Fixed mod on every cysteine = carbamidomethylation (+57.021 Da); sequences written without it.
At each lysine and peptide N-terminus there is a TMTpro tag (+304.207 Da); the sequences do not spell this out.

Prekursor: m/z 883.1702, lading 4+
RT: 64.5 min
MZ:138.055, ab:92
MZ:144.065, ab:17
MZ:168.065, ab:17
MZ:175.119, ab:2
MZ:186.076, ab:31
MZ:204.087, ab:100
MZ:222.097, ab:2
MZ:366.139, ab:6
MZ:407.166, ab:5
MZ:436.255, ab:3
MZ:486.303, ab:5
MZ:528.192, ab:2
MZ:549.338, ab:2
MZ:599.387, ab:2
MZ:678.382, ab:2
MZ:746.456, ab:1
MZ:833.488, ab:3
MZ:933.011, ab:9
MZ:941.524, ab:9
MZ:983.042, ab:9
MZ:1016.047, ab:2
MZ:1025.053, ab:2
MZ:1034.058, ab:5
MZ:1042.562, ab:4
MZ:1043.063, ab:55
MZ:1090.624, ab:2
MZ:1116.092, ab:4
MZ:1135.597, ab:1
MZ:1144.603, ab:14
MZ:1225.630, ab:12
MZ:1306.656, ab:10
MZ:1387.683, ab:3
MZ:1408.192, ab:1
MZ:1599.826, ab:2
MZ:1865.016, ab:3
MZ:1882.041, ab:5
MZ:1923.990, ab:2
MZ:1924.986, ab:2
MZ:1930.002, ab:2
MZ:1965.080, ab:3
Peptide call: MIEN[+1647.6132]GSLSFLPTLR - 90%
PTMs: an N-glycan of composition HexNAc5Hex3Fuc1 on N4; Chemical formula: C142[13C]7H246N24[15N]2O68S; Monoisotopic mass: 3528.6487 Da; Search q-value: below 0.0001; From protein: Biglycan (BGN, P21810); Species: Homo sapiens; Residues whose order the peaks leave open: G5-L7, P11-L13
Peak identities:
m/z 204.087: HexNAc oxonium
m/z 138.055: HexNAc fragment oxonium
m/z 1043.063: Y1²⁺
m/z 186.076: HexNAc-H2O oxonium
m/z 168.065: HexNAc-2H2O oxonium
m/z 144.065: HexNAc fragment oxonium
m/z 1144.603: Y2²⁺
m/z 1225.630: Y3²⁺
m/z 1306.656: Y4²⁺
m/z 941.524: Y0²⁺
m/z 366.139: HexHexNAc oxonium
m/z 486.303: y4
m/z 1882.041: Y0
m/z 1116.092: Y1+Fuc²⁺
m/z 436.255: b1
m/z 833.488: y7
m/z 1387.683: Y5²⁺
m/z 175.119: y1
m/z 678.382: b3
m/z 549.338: b2
m/z 599.387: y5
m/z 1090.624: y10
m/z 528.192: Hex2HexNAc oxonium
m/z 746.456: y6

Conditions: Organism(s): Homo sapiens. Recorded for this sample: material: aortic valve leaflet; extract: guanidine HCl extract, glycopeptide enriched (HILIC-Z); multiplexed groups: control valve, noncalcified and calcified regions of diseased valve, pooled reference. Proteins were cut into peptides with trypsin. Tandem mass spectra were obtained on Orbitrap Ascend by means of HCD fragmentation.